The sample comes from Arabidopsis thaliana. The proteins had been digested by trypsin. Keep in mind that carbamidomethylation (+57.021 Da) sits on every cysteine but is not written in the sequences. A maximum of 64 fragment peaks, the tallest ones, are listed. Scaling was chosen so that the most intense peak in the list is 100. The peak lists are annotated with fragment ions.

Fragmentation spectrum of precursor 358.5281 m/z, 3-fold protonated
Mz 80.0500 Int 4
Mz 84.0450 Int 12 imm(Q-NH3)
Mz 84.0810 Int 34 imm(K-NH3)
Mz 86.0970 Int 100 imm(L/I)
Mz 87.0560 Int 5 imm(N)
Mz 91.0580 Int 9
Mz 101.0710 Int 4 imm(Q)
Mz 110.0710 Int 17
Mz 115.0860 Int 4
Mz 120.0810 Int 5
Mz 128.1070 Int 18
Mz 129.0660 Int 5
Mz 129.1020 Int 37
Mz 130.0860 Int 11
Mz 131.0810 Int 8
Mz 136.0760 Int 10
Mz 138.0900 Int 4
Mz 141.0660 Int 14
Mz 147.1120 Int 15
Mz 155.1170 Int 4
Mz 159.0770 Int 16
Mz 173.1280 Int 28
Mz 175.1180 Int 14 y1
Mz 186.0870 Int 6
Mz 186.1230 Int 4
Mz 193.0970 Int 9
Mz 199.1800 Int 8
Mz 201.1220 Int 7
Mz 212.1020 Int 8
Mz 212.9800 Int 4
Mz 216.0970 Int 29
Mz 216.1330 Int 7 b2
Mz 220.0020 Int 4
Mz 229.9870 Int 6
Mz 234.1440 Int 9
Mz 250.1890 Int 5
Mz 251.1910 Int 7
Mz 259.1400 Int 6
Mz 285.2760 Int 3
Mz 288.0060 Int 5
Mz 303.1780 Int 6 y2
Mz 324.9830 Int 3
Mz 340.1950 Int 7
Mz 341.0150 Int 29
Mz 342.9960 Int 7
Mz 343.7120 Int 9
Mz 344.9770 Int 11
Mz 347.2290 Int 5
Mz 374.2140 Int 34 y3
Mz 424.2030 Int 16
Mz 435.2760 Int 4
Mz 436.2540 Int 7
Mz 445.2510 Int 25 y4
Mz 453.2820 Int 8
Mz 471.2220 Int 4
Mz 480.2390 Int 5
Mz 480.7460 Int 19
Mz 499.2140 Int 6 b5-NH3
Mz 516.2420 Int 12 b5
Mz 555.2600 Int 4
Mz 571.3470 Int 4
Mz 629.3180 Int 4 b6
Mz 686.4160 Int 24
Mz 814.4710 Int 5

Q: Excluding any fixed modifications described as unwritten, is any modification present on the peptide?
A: No, none.

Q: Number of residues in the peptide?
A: 10 residues.

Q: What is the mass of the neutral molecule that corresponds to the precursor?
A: That works out to 1072.562 Da: (m/z − 1.00728) × 3.

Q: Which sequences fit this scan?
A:
#1 SKADNLAAQR	almost certain

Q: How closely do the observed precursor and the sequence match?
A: theoretical_mz=358.5281; error=0.0 ppm.